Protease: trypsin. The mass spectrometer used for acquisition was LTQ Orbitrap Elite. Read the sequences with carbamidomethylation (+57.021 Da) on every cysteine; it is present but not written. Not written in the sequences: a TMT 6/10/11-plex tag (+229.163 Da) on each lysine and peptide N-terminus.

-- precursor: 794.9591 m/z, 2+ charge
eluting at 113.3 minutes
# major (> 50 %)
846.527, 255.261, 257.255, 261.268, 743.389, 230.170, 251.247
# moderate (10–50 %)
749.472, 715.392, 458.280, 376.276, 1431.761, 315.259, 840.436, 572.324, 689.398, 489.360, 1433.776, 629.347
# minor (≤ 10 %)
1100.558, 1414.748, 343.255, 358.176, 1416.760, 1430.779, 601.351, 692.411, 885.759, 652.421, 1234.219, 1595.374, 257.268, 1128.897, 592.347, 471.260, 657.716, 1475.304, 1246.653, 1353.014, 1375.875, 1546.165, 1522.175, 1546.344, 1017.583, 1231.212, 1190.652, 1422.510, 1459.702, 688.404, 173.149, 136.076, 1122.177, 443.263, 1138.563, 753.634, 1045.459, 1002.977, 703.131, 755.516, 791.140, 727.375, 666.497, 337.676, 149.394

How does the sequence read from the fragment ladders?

In neutral form, the 2+ precursor at m/z 794.9591 has a mass of 1587.904 Da.

We read the y series from the C-terminus, starting from water plus a proton (19.018):
y1 376.276: +357.258 = K(+229.16)
y2 489.360: +113.084 = L/I
y3 652.421: +163.061 = Y
y4 749.472: +97.051 = P
y5 846.527: +97.055 = P
y7 1017.583: +171.056 = perhaps G + N (order unknown)
y9 1246.653: +229.070 = perhaps D + N (order unknown)
Gap from the last y ion to MH+: 342.26 = L/I with the terminal +229.16

For the b series, read from the N-terminus and start from a proton (1.007):
b1 343.255: +342.248 = L/I with the terminal +229.16
b2 458.280: +115.025 = D
b3 572.324: +114.044 = N
b4 629.347: +57.023 = G
b5 743.389: +114.042 = N
b6 840.436: +97.047 = P
b8 1100.558: +260.122 = perhaps L/I + M(+15.99), or P + Y (order unknown)
Going from the last b ion to the whole peptide (MH+ minus water): 470.34 = perhaps K(+229.16) + L/I (order unknown)

Sequence matched: IDNGNPPYLK (theoretical mass 1587.903 Da). Telling L from I takes more than these masses.

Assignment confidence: 99%
Matched peaks:
  846.527 y5
  743.389 b5
  230.170 tag ion
  749.472 y4
  715.392 a5
  458.280 b2
  376.276 y1
  315.259 a1
  840.436 b6
  572.324 b3
  489.360 y2
  629.347 b4
  1100.558 b8
  343.255 b1
  358.176 PPY internal
  601.351 a4
  652.421 y3
  471.260 PPYL internal
  1246.653 y9
  1017.583 y7
  136.076 Y immonium